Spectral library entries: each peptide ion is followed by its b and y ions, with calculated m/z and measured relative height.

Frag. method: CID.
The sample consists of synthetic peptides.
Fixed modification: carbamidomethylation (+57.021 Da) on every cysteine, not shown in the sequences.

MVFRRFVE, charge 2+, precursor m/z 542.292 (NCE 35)
231.12	19	b2
247.13	12	y2
345.70	70	b5^2+
353.70	10	y5^2+
378.18	2	b3
394.20	3	y3
419.23	61	b6^2+
427.24	12	y6^2+
468.77	96	b7^2+
476.77	8	y7^2+
534.29	100	b4
550.30	15	y4
690.39	12	b5
706.40	3	y5
837.46	33	b6
853.47	4	y6
936.52	8	b7

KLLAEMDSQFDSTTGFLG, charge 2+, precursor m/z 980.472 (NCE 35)
355.27	2	b3
426.31	4	b4
494.26	4	y5
508.76	3	b9^2+
555.35	9	b5
582.29	2	b10^2+
595.31	4	y6
639.81	2	b11^2+
682.34	5	y7
683.32	1	b12^2+
686.39	12	b6
733.85	7	b13^2+
784.37	10	b14^2+
797.37	6	y8
801.42	13	b7
812.88	12	b15^2+
886.41	56	b16^2+
888.45	13	b8
942.96	100	b17^2+
944.44	21	y9
1016.51	14	b9
1072.49	6	y10
1159.53	5	y11
1163.58	16	b10
1274.55	7	y12
1278.60	12	b11
1365.64	7	b12
1405.59	6	y13
1466.68	8	b13
1534.64	3	y14
1567.73	8	b14
1605.67	2	y15
1624.75	6	b15
1718.76	3	y16

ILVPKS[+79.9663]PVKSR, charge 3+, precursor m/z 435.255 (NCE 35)
175.12	3	y1
227.18	38	b2
262.15	2	y2
293.69	6	y5^2+
326.24	12	b3
359.70	18	b6^2+
377.19	2	y6^2+
390.25	1	y3
423.30	3	b4
441.23	16	y7^2+
489.31	1	y4
489.76	79	y8^2+
521.81	8	b9^2+
539.29	100	y9^2+
586.37	3	y5
595.84	16	y10^2+
753.37	1	y6

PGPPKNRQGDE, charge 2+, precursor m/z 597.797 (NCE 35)
320.11	2	y3
374.22	1	b7^2+
438.25	7	b8^2+
448.17	3	y4
466.76	6	b9^2+
472.23	8	y8^2+
477.28	3	b5
520.76	100	y9^2+
524.27	93	b10^2+
549.27	53	y10^2+
591.32	2	b6
718.31	9	y6
747.43	4	b7
846.41	4	y7
932.51	1	b9
943.46	12	y8
1040.51	2	y9

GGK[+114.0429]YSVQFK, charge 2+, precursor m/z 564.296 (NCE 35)
294.18	19	y2
357.19	58	b3
422.24	17	y3
491.24	1	b8^2+
507.27	100	y7^2+
520.25	32	b4
521.31	20	y4
535.79	32	y8^2+
607.28	7	b5
608.34	55	y5
706.35	17	b6
771.40	95	y6
834.41	15	b7
981.48	13	b8
1013.54	1	y7

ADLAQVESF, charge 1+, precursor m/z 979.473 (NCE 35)
300.16	3	b3
371.19	6	b4
481.23	4	y4
499.25	20	b5
598.32	63	b6
609.29	14	y5
680.33	6	y6
727.36	96	b7
793.41	6	y7
814.39	100	b8

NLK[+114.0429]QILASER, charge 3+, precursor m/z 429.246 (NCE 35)
228.13	13	b2
231.62	4	y4^2+
288.16	15	y5^2+
299.67	3	b4^2+
304.16	3	y2
344.70	5	y6^2+
356.21	18	b5^2+
391.19	37	y3
408.73	4	y7^2+
412.75	90	b6^2+
448.27	15	b7^2+
462.23	100	y4
470.27	3	b3
491.79	3	b8^2+
529.80	39	y8^2+
575.31	21	y5
586.34	6	y9^2+
598.33	7	b4
688.40	3	y6
711.41	14	b5
824.50	2	b6

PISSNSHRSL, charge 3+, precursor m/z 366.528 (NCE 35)
211.14	9	b2
256.65	5	y4^2+
300.17	5	y5^2+
357.19	4	y6^2+
375.24	6	y3
400.70	3	y7^2+
440.23	2	b8^2+
444.22	100	y8^2+
483.74	3	b9^2+
499.25	2	b5
500.76	39	y9^2+
512.29	7	y4
599.33	3	y5

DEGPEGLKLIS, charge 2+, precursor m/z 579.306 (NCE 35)
219.13	3	y2
245.08	2	b2
302.10	1	b3
428.76	2	y8^2+
457.27	7	y9^2+
460.31	11	y4
470.24	28	b9^2+
526.78	100	b10^2+
528.19	4	b5
630.42	3	y6
698.30	10	b7
826.39	7	b8
856.51	2	y8
913.54	6	y9
939.48	37	b9
1052.56	10	b10

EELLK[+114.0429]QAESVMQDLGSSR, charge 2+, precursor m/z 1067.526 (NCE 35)
349.18	4	y3
372.18	5	b3
406.20	27	y4
485.26	3	b4
519.29	41	y5
540.26	1	y10^2+
571.79	1	b9^2+
634.32	34	y6
640.30	1	y12^2+
686.84	1	b11^2+
727.40	12	b5
762.37	41	y7
808.39	2	b13^2+
825.40	39	y14^2+
855.46	11	b6
864.93	1	b14^2+
881.94	21	y15^2+
893.41	100	y8
926.49	12	b7
936.95	2	b16^2+
938.48	23	y16^2+
980.47	1	b17^2+
992.48	31	y9
1003.00	7	y17^2+
1055.54	9	b8
1079.52	71	y10
1142.57	6	b9
1208.56	48	y11
1241.64	24	b10
1279.59	66	y12
1372.68	15	b11
1407.65	67	y13
1500.74	12	b12
1615.76	13	b13
1649.79	15	y14
1728.85	14	b14
1762.88	2	y15
1785.87	3	b15
1872.90	4	b16
1959.93	2	b17

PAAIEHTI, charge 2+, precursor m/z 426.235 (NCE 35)
132.10	9	y1
169.10	19	b2
233.15	14	y2
240.13	11	b3
310.16	8	b6^2+
342.19	2	y6^2+
353.22	9	b4
360.69	100	b7^2+
370.21	60	y3
482.26	5	b5
499.25	9	y4
612.34	11	y5
619.32	16	b6
683.37	40	y6
720.37	24	b7
754.41	12	y7

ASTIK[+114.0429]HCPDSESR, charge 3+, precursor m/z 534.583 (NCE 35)
159.08	5	b2
260.12	3	b3
262.15	37	y2
345.66	35	y6^2+
373.21	3	b4
376.71	3	b6^2+
391.19	3	y3
425.67	28	y7^2+
456.72	47	b7^2+
478.23	38	y4
494.20	58	y8^2+
505.25	13	b8^2+
562.76	30	b9^2+
593.25	10	y5
606.28	12	b10^2+
615.35	100	b5
670.80	50	b11^2+
671.81	100	y10^2+
690.31	62	y6
714.31	3	b12^2+
722.34	78	y11^2+
752.40	13	b6
765.85	23	y12^2+
850.34	8	y7
912.44	7	b7
987.39	3	y8

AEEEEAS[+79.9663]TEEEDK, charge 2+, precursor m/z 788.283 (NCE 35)
262.14	18	y2
330.13	15	b3
391.18	18	y3
459.17	32	b4
494.68	2	y8^2+
520.22	40	y4
559.20	2	y9^2+
588.21	47	b5
623.72	3	y10^2+
649.27	29	y5
659.25	46	b6
688.24	52	y11^2+
750.32	38	y6
752.76	17	y12^2+
826.25	3	b7
917.31	100	y7
927.30	2	b8
988.35	60	y8
1056.34	10	b9
1117.39	7	y9
1185.38	12	b10
1246.44	14	y10
1314.43	20	b11
1375.48	8	y11
1429.45	17	b12

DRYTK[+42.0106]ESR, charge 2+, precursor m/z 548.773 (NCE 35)
175.12	2	y1
262.15	27	y2
272.14	2	b2
391.19	2	y3
413.21	1	y6^2+
418.20	2	b6^2+
435.20	1	b3
461.72	1	b7^2+
491.26	100	y7^2+
536.25	2	b4
561.30	2	y4
662.35	5	y5
706.35	3	b5
825.41	8	y6
835.39	30	b6
922.43	4	b7